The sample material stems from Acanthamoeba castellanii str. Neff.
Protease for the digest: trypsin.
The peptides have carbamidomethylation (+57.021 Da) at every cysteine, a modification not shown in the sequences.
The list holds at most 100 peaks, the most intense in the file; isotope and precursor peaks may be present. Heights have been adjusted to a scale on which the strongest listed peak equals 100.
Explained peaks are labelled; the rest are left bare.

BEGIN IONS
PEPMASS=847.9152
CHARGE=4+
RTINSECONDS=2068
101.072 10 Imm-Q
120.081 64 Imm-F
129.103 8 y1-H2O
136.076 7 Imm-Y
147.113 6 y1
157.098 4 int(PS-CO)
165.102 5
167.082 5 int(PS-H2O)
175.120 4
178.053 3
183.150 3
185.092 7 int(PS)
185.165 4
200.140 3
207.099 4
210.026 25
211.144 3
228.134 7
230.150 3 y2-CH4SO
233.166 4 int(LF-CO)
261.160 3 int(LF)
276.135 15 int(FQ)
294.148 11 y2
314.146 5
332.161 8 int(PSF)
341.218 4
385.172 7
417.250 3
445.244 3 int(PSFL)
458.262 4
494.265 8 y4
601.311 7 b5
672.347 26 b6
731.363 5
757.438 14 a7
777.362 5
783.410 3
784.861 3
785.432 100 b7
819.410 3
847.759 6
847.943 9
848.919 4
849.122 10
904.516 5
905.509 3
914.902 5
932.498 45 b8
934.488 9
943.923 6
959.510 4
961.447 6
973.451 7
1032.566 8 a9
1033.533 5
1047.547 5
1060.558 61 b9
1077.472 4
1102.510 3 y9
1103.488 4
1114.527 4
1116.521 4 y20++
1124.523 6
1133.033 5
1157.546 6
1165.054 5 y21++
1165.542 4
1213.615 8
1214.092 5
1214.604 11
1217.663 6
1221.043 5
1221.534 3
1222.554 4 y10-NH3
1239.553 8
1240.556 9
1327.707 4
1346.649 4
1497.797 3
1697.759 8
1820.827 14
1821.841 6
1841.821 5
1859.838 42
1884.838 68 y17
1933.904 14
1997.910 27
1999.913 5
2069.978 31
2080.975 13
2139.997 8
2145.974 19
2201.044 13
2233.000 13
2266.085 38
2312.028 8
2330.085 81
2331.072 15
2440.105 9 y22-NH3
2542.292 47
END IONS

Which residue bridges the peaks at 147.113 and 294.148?
The interval measures 147.035 and matches methionine (M) with oxidation, residue mass 147.035.

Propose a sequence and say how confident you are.
FRAPEALFQPSFLGMESAGIHETTYNSIM(ox)K
P(correct): 0.99
Lower-ranked matches: -

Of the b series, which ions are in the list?
b5, b6, b7, b8 and b9.

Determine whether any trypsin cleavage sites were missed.
1, C-terminal to R2.

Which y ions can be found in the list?
y1, y2, y4, y9, y17, y20 and y21.

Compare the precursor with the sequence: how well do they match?
Error +1.4 ppm vs. calculated m/z 847.9140.